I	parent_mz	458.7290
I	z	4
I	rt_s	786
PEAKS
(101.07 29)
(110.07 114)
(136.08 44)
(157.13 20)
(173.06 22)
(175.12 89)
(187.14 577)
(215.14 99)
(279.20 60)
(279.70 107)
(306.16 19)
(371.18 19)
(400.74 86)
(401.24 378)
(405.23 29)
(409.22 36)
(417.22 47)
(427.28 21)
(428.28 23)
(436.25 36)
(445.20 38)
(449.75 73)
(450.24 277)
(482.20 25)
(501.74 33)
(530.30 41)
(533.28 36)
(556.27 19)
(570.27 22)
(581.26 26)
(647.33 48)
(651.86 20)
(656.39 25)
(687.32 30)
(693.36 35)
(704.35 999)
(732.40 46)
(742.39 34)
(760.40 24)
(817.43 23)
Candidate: HGTDAVHGNLHYINGAR
Confidence: strong
Molecular formula: C78H118N28O24; Precursor error: -0.3 ppm; Explained intensity: 14%; Cleavages seen: 8 of 16; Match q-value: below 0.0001; From protein: Glycosyl transferase family 2 (Amuc_2081, B2UPB9); Position in protein: 110-126; Taxon: Akkermansia muciniphila
Labelled peaks: immonium H 110.07; immonium Y 136.08; y1 175.12; y4 417.22; b9^2+ 445.20; b5 482.20; b10^2+ 501.74; y5 530.30; b11^2+ 570.27; b6 581.26; y6 693.36

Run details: Biological source: Akkermansia muciniphila ATCC BAA-835. Experimental condition: strain: MucT (ATCC BAA-835); material: cells; medium: basal medium; treatment: vehicle control; time: 21 h. The peptides come from proteins digested with trypsin. Peptides were fragmented with HCD and the spectra were recorded on Orbitrap Exploris 480.